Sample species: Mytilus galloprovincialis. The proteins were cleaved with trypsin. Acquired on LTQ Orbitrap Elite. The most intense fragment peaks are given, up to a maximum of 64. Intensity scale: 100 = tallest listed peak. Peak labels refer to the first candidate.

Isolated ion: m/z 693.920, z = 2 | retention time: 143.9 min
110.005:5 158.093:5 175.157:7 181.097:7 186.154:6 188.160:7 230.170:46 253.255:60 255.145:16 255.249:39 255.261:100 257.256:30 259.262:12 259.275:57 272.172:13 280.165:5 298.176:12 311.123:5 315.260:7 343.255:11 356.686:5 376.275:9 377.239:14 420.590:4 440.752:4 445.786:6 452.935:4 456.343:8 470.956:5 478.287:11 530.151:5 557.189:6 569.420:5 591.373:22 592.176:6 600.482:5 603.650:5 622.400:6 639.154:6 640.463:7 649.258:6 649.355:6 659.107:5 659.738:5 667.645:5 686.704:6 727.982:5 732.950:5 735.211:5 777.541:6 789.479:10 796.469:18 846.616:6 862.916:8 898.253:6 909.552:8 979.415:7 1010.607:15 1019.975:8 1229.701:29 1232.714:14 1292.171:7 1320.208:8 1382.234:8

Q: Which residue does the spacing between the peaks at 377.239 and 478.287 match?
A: Observed difference: 101.048. Matching residue: threonine (T). Residue mass: 101.048.

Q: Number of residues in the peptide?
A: 10 residues.

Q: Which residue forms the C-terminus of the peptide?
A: R, that is, arginine.

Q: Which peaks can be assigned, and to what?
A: 272.172 (y2 +PR), 796.469 (y7), 909.552 (y8 +L), 1010.607 (y9 +T), 377.239 (b1 +(tmt)-F), 478.287 (b2 +T), 591.373 (b3 +L), 789.479 (b5 +PT), 158.093 (y1-NH3), 255.145 (y2-NH3), 230.170 (tag ion)

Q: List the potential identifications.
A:
1. (tmt)-FTLPTVLNPR 0.98

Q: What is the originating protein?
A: Uncharacterized protein (MGAL_10B047175, A0A8B6FZK4), residues 170 to 179.